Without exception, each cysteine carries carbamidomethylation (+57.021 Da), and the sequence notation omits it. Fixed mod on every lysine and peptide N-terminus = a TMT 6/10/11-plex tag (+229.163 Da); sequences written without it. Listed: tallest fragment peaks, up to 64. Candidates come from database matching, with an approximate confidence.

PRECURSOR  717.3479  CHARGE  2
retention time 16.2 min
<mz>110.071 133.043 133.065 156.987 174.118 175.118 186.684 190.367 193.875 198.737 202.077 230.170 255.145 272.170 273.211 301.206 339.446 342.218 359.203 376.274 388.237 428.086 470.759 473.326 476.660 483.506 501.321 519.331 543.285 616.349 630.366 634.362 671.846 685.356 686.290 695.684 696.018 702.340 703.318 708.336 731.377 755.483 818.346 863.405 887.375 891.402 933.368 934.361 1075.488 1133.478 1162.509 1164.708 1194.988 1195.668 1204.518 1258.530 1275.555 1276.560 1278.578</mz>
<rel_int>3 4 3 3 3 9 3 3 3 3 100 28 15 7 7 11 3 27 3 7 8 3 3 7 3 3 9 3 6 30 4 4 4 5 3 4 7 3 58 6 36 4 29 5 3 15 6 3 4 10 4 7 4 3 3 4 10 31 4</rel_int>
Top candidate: ASLN(+0.98)N(+0.98)CPSSPR (prob. 99%)
Elemental formula: C55[13C]4H97N16[15N]O22S
Calculated monoisotopic mass: 1432.6819 Da
Matched intensity: 53%
Cleavages seen: 9 of 10
Residues the ladder does not order: P7-S8
Explained peaks: y1 = 175.12, y2 = 272.17, y3 = 359.20, y5 = 543.29, y6 = 703.32, y7 = 818.35, y8 = 933.37, y10 = 1133.48, b1 = 301.21, b2 = 388.24, b3 = 501.32, b4 = 616.35, b5 = 731.38, b6 = 891.40, b8 = 1075.49, b9 = 1162.51, y2-NH3 = 255.15, y6-NH3 = 686.29, a1 = 273.21, a3 = 473.33, a6 = 863.41, precursor-H2O++ = 708.34, Imm-C(cam) = 133.04, cleaved tag = 230.17

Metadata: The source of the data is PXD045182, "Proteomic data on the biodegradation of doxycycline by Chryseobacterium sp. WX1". The origin of the sample is Chryseobacterium sp. P567. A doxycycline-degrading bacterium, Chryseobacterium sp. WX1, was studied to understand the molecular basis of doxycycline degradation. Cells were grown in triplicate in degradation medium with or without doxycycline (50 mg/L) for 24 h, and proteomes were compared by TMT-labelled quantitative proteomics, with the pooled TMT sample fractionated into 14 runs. Experimental condition: strain: WX1; material: cells; time: 24 h; medium: doxycycline degradation medium. Protease: trypsin. Precursors were fragmented using HCD; instrument: Orbitrap Exploris 480.